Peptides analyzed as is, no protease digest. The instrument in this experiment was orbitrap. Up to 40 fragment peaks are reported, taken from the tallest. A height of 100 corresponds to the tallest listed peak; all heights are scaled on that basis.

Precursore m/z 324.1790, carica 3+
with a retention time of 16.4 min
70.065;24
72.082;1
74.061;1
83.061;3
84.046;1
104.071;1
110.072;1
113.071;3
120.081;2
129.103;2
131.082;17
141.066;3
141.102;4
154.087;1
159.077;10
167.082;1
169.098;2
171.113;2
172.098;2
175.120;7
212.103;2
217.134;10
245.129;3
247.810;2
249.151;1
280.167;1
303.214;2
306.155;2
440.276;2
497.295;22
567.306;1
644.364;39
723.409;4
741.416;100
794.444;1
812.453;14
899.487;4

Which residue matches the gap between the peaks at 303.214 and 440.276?
Difference 137.062, in line with histidine (H) (residue mass 137.059).

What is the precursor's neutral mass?
(m/z − 1.00728) × 3 = 969.515 Da.

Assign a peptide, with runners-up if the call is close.
ASAPFGHKR
Chance of being right: 99%

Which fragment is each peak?
175.120	y1+
303.214	y2+
440.276	y3+
497.295	y4+
249.151	y4++
644.364	y5+
741.416	y6+
247.810	y6+++
812.453	y7+
899.487	y8+
159.077	b2+
141.066	b2-H2O+
212.103	b3-H2O+
131.082	a2+
141.102	int AP-CO
169.098	int AP
217.134	int PF-CO
245.129	int PF
567.306	int PFGHK
70.065	Imm-P
110.072	Imm-H
120.081	Imm-F